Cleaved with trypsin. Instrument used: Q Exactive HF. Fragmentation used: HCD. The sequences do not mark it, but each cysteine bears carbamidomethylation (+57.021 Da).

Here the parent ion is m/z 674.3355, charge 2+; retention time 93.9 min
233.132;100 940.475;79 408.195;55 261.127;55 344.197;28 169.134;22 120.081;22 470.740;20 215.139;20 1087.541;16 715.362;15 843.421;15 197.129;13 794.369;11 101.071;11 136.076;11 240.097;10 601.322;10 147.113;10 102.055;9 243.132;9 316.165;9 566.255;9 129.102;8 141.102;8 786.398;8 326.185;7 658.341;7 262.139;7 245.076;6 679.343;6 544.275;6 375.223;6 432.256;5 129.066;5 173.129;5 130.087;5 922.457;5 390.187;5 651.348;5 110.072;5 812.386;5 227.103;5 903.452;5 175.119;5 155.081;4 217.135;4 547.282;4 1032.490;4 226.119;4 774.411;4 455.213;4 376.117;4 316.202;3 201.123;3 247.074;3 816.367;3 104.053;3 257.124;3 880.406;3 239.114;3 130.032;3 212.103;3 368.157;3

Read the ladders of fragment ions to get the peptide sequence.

A neutral mass of 1346.656 Da follows from the precursor at m/z 674.3355 with charge 2+.

y fragments, read from the C-terminus, starting with one water and one proton (19.018):
y1 147.113: +128.095 = K
y2 262.139: +115.026 = D
y3 375.223: +113.084 = L/I
y5 601.322: +226.099 = possibly E + P (order not shown)
y6 658.341: +57.019 = G
y7 715.362: +57.021 = G
y8 786.398: +71.036 = A
y9 843.421: +57.023 = G
y10 940.475: +97.054 = P
y11 1087.541: +147.066 = F
Step from the last y ion to MH+: 260.12 = possibly L/I + M(+15.99), or P + Y (order not shown)

b ions in order from the N-terminus, measured from a proton (1.007):
b2 261.127: +260.120 = possibly L/I + M(+15.99), or P + Y (order not shown)
b3 408.195: +147.068 = F

These steps get as far as <gap 260.120>FPGAGG<gap 226.099>LDK, leaving the gaps open. Each L may be isoleucine.

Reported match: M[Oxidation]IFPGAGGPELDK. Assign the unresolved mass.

M[Oxidation]I weighs 260.119, for the gap of 260.120.
PE weighs 226.095, for the gap of 226.099.
Whole peptide: calculated 1346.654 Da, measured 1346.656.

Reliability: 99%
Fragment annotation: 147.113 = y1, 262.139 = y2, 375.223 = y3, 601.322 = y5, 658.341 = y6, 715.362 = y7, 786.398 = y8, 843.421 = y9, 940.475 = y10, 470.740 = y10²⁺, 1087.541 = y11, 544.275 = y11²⁺, 261.127 = b2, 408.195 = b3, 129.102 = y1-H2O, 130.087 = y1-NH3, 922.457 = y10-H2O, 197.129 = b2-CH4SO, 344.197 = b3-CH4SO, 390.187 = b3-H2O, 233.132 = a2, 101.071 = internal GA-CO, 129.066 = internal GA, 155.081 = internal PG, 212.103 = internal GGP, 215.139 = internal EL-CO, 226.119 = internal PGA, 227.103 = internal PE, 243.132 = internal EL, 455.213 = internal PELD, 102.055 = imm(E), 104.053 = imm(M), 120.081 = imm(F)